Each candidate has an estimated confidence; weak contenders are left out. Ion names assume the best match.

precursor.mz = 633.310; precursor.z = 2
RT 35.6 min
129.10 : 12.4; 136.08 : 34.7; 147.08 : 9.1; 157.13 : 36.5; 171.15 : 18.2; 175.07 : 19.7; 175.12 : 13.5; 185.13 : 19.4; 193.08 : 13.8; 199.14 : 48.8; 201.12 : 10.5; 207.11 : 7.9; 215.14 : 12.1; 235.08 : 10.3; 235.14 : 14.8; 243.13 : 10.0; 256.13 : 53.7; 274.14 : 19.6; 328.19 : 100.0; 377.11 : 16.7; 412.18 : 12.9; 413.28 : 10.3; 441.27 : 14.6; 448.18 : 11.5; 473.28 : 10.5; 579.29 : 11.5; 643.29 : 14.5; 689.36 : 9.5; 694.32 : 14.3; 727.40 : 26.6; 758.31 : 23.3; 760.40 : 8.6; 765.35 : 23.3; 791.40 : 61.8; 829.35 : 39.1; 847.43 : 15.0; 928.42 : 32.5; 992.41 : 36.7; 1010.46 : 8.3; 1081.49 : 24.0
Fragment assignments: a2 at 157.13, y1 at 175.12, b2 at 185.13, y4 at 473.28, y6 at 689.36, y7 at 760.40, y8 at 847.43, y9 at 1010.46, y10 at 1081.49
Likeliest peptide: AIAM(+31.99)SATDGLQR, fairly high, 90%
Elemental formula: C50H88N16O20S
Calculated mass: 1264.6082 Da
Explained intensity: 16%
Bond coverage: 7 of 11
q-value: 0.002
Protein match: ATP synthase subunit beta, chloroplastic (atpB, D1J7B4)
Species: Ectocarpus siliculosus
Order not fixed by the main ion series: A1-I2, T7-D8, G9-Q11

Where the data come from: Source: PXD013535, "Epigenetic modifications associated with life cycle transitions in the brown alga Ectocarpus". The sample analysed here came from Ectocarpus siliculosus. Sample details: strain: Ec32; material: histones from isolated nuclei; extract: acid-extracted histones, SDS-PAGE gel band, protease digest. Digestion enzyme: trypsin. Spectra were recorded on Q Exactive HF-X using HCD fragmentation.